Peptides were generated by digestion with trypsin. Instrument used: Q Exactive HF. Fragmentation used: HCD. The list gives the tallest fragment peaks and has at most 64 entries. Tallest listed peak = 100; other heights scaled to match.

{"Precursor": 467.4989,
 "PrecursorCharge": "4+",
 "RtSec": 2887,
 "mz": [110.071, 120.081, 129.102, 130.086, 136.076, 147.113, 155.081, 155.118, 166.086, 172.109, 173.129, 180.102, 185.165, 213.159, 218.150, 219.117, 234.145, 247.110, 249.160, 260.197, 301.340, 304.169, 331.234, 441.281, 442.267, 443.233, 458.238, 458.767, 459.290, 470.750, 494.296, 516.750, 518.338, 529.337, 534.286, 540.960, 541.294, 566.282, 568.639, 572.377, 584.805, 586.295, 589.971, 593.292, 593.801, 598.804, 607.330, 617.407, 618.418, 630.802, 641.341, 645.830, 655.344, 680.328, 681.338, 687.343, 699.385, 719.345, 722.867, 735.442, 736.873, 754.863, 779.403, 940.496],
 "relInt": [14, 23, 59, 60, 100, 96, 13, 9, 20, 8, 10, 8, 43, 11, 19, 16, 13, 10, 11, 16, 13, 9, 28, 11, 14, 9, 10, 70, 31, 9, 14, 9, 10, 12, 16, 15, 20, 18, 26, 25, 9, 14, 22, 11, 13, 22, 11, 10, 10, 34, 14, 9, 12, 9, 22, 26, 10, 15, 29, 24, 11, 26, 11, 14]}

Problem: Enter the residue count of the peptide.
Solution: Peptide length = 16 residues.

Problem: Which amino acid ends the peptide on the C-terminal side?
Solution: Lysine, written K.

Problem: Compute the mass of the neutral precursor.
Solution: The expression (m/z − 1.00728) × 4 evaluates to 1865.966 Da.

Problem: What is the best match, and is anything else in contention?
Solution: VM[Oxidation]LAERRGSDELYAIK
Confidence in the match: 99%

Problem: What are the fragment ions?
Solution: 147.113 = y1; 260.197 = y2; 331.234 = y3; 494.296 = y4; 540.960 = y14+++; 589.971 = y15+++; 247.110 = b2; 566.282 = b10++; 630.802 = b11++; 687.343 = b12++; 129.102 = y1-H2O; 130.086 = y1-NH3; 219.117 = a2; 136.076 = Y immonium; 541.294 = y14+++ isotope